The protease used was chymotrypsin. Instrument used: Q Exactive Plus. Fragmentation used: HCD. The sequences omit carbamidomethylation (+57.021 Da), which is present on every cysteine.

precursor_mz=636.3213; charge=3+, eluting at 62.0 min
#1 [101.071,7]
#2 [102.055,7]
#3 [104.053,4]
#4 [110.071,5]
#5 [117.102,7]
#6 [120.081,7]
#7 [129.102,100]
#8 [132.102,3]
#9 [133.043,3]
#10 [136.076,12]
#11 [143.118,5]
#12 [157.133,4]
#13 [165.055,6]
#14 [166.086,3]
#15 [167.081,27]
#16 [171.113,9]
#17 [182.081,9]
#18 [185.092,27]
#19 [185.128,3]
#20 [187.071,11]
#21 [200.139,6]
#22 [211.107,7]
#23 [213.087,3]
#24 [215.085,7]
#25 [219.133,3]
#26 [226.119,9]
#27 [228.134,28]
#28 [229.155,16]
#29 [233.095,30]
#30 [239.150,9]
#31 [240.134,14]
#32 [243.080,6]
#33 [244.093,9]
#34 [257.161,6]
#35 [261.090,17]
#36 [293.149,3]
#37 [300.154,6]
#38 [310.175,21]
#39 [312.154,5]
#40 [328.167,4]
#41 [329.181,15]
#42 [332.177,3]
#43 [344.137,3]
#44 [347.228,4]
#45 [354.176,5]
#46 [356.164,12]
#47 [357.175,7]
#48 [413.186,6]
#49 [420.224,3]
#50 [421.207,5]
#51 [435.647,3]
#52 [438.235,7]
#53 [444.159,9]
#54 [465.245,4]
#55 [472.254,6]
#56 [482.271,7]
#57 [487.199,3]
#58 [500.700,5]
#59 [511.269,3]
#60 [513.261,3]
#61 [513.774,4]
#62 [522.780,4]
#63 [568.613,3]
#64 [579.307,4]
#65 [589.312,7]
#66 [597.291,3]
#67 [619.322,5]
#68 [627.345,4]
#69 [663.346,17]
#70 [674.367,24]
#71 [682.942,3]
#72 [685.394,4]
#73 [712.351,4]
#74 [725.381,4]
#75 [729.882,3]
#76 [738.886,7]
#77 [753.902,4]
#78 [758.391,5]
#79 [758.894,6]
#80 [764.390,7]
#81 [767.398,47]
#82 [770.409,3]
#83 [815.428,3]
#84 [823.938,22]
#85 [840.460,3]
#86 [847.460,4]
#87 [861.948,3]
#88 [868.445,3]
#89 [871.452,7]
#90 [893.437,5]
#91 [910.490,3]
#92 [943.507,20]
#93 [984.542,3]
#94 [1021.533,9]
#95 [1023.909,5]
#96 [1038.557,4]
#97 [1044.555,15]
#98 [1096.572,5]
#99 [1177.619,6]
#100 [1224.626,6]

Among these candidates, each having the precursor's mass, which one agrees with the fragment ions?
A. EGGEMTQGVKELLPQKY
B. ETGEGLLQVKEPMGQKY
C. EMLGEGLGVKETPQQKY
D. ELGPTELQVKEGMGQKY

Option C.

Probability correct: 0.99
What each peak is:
* 767.398 = y14²⁺
* 233.095 = a2
* 228.134 = internal GLG
* 674.367 = y12²⁺
* 823.938 = y15²⁺
* 310.175 = y2
* 663.346 = y5
* 261.090 = b2
* 136.076 = immonium Y
* 356.164 = b3-H2O
* 182.081 = y1
* 244.093 = internal GEG
* 1021.533 = y8
* 357.175 = internal LGEG
* 738.886 = y13²⁺
* 211.107 = y3-NH3²⁺
* 438.235 = y3
* 589.312 = y10²⁺
* 482.271 = internal PQQK
* 101.071 = immonium Q
* 764.390 = y6
* 102.055 = a1
* 413.186 = b4-H2O
* 758.894 = y14-H2O²⁺ iso1
* 1177.619 = y10
* 243.080 = b2-H2O
* 300.154 = internal LGE
* 354.176 = internal PQQ
* 758.391 = y14-H2O²⁺
* 893.437 = y7
* 421.207 = y3-NH3
* 104.053 = immonium M
* 420.224 = y3-H2O
* 511.269 = y8²⁺
* 293.149 = y2-NH3
* 815.428 = y15-NH3²⁺
* 332.177 = y5²⁺
* 729.882 = y13-H2O²⁺